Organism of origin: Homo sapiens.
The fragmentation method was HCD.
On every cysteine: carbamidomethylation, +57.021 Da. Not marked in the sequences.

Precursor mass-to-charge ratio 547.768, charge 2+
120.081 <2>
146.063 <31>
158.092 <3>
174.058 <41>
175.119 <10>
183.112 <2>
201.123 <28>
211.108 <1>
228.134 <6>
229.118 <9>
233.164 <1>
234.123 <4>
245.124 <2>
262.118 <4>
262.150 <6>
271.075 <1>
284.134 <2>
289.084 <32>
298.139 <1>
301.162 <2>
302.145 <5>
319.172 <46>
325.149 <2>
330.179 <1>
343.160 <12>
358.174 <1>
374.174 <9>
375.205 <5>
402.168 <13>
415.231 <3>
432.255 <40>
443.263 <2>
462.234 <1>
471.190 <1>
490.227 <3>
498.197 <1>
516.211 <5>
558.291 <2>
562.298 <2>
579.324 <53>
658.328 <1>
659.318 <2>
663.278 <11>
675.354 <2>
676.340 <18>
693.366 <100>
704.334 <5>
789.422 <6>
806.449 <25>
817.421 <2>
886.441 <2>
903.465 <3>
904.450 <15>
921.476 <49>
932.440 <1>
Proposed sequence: [Acetyl]-MDLNFLGSR
Probability correct: 99%
Calculated monoisotopic mass: 1093.5226 Da
Bond coverage: 8 of 8
Source protein: E3 ubiquitin-protein ligase MGRN1 (MGRN1, O60291)
Position in protein: 58-66
Protein's organism: Homo sapiens
Measured neutral mass: 1093.521 Da
Fragment matches: 175.119 y1; 262.150 y2; 319.172 y3; 432.255 y4; 579.324 y5; 693.366 y6; 806.449 y7; 921.476 y8; 174.058 b1; 289.084 b2; 402.168 b3; 516.211 b4; 663.278 b5; 158.092 y1-17; 245.124 y2-17; 301.162 y3-18; 302.145 y3-17; 415.231 y4-17; 562.298 y5-17; 675.354 y6-18; 676.340 y6-17; 789.422 y7-17; 903.465 y8-18; 904.450 y8-17; 271.075 b2-18; 498.197 b4-18; 146.063 a1; 374.174 a3; 201.123 internal-DL-28; 228.134 internal-LN; 229.118 internal-DL; 234.123 internal-NF-28; 262.118 internal-NF; 343.160 internal-DLN; 375.205 internal-LNF; 490.227 internal-DLNF; 120.081 Imm-F